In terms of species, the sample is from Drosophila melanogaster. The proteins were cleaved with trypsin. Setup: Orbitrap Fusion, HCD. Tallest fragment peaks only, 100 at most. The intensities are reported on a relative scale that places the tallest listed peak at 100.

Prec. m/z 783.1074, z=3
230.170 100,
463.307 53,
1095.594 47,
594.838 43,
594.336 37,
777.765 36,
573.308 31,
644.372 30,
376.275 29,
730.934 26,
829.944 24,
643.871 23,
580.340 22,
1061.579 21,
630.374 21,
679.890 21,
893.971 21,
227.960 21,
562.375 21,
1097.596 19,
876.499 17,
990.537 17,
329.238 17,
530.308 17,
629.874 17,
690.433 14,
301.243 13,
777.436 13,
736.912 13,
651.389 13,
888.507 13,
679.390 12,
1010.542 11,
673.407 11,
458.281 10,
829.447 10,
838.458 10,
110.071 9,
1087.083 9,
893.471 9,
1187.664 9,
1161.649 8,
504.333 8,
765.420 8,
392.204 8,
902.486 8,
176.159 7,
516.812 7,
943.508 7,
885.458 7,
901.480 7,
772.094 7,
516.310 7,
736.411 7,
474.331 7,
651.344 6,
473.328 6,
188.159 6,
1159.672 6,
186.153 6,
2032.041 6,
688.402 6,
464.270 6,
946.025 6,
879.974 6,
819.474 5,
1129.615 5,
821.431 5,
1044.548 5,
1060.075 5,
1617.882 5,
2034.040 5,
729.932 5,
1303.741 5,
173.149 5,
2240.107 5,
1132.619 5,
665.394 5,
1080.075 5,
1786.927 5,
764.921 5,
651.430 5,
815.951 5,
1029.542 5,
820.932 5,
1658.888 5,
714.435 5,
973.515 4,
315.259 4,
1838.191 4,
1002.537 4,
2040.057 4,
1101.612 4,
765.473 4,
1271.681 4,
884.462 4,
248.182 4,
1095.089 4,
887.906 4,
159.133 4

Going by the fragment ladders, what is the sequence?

The neutral mass calculated from the precursor m/z 783.1074 and charge 3+ is 2346.300 Da.

y ladder, read from the C-terminal end, beginning with water plus a proton (19.018):
y1 376.275: +357.257 = K(+229.16)
y2 463.307: +87.032 = S
y3 562.375: +99.068 = V
y4 690.433: +128.058 = Q
y5 819.474: +129.041 = E
y6 876.499: +57.025 = G
y7 990.537: +114.038 = N
y8 1061.579: +71.042 = A
Between the last y ion and the whole peptide (MH+): 1285.73 = an unresolved gap

Series: b; read from: N-terminus; start: a proton (1.007):
b1 329.238: +328.231 = V with the terminal +229.16
b2 458.281: +129.043 = E
b3 573.308: +115.027 = D
b(n) 1187.664: +614.356 = an unresolved gap

Across the two ladders, b 1187.664 to the complement of y 1061.579: 99.07 = V

Putting the steps together: [TMT6plex]-VED<614.356>VANGEQVSK[TMT6plex]. This is not a full sequence.

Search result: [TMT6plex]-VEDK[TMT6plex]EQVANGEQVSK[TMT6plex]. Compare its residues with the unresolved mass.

- K[TMT6plex]EQ: calculated 614.359, observed 614.356
Total: 2346.300 Da calculated, 2346.300 Da from the precursor.

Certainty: almost certain
Peaks accounted for: 230.170 -> cleaved tag | 463.307 -> y2 | 594.838 -> b6(2+) M+1 | 594.336 -> b6(2+) | 573.308 -> b3 | 644.372 -> b7(2+) M+1 | 376.275 -> y1 | 643.871 -> b7(2+) | 1061.579 -> y8 | 562.375 -> y3 | 876.499 -> y6 | 990.537 -> y7 | 329.238 -> b1 | 530.308 -> b5(2+) | 690.433 -> y4 | 301.243 -> a1 | 777.436 -> precursor-17(3+) | 679.390 -> b8(2+) | 673.407 -> y4-17 | 458.281 -> b2 | 829.447 -> b11(2+) | 893.471 -> b12(2+) | 1187.664 -> b6 | 765.420 -> b10(2+) M+1 | 736.411 -> b9(2+) | 1159.672 -> a6 | 819.474 -> y5 | 821.431 -> b11-17(2+) M+1 | 1044.548 -> y8-17 | 764.921 -> b10(2+) | 820.932 -> b11-17(2+) | 714.435 -> int(K[TMT6plex]EQV) | 973.515 -> y7-17 | 1271.681 -> y10-17 | 884.462 -> b12-18(2+)